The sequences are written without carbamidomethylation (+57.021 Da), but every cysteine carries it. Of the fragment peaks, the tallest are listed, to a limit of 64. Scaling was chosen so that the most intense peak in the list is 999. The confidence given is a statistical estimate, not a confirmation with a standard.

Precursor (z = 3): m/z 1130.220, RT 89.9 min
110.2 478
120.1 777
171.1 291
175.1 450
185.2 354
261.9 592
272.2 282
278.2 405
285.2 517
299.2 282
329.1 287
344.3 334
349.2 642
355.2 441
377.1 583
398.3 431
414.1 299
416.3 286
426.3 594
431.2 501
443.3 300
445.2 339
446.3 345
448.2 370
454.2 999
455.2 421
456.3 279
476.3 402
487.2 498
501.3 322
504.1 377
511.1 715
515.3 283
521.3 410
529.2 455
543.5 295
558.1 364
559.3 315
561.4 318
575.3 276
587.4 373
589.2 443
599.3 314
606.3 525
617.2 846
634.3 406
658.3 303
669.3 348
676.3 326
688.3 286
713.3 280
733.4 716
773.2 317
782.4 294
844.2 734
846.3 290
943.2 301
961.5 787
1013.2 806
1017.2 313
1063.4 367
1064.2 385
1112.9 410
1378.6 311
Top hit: FNDSGIVGCLTVTPYYNRPTQEGLFQHFK [90%]
PTMs: only the fixed ones; Formula: C154H226N40O45S; Calculated monoisotopic mass: 3387.6346 Da; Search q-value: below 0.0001; Residues whose order the peaks leave open: F1-N2, S4-G5, G8-T11, V12-T13, P14-Y15, Y16-Q26, H27-K29
Matched peaks: 110.2: Imm-H, 120.1: Imm-F, 261.9: b2, 349.2: a3, 377.1: b3, 414.1: y3-NH3, 431.2: y3, 521.3: b5, 589.2: y14^3, 634.3: b6, 688.3: y5-H2O, 733.4: b7, 1013.2: y16^2, 1063.4: b10 or y17^2, 1112.9: y18^2, 1378.6: y23^2

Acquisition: The sample originates from Salmonella phage SPN3US. Experimental condition: material: cells; medium: M9CA medium with glucose. Protease: trypsin. Instrument for these spectra: Orbitrap Fusion Lumos. Expect fragment mass errors of up to 0.5 m/z.